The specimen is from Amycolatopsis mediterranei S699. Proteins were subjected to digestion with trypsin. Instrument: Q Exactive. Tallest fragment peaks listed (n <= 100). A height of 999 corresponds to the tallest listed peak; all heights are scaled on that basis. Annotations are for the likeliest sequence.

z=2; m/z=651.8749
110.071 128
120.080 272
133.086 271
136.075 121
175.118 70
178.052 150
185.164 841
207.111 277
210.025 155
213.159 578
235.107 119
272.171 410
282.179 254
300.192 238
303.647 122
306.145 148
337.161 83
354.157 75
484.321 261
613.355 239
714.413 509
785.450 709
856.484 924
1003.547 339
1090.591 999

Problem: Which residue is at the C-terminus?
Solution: Arginine, written R.

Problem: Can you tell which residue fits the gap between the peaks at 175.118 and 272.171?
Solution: The separation is 97.053, consistent with proline (P) at residue mass 97.053.

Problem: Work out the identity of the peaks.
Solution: 175.118 = y1; 272.171 = y2; 484.321 = y4; 714.413 = y6; 785.450 = y7; 856.484 = y8; 1003.547 = y9; 1090.591 = y10; 213.159 = b2; 300.192 = b3; 282.179 = b3-H2O; 185.164 = a2; 207.111 = internal SF-CO; 235.107 = internal SF; 306.145 = internal SFA; 120.080 = imm. F

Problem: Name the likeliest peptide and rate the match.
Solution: VLSFAATEIVPR [very high]

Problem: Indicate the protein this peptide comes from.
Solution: Cobaltochelatase subunit CobN (cobN, A0A9R0P3W8), residues 745 to 756.

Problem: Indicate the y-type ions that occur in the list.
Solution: y1, y2, y4, y6, y7, y8, y9 and y10.

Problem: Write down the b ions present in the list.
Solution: b2 and b3.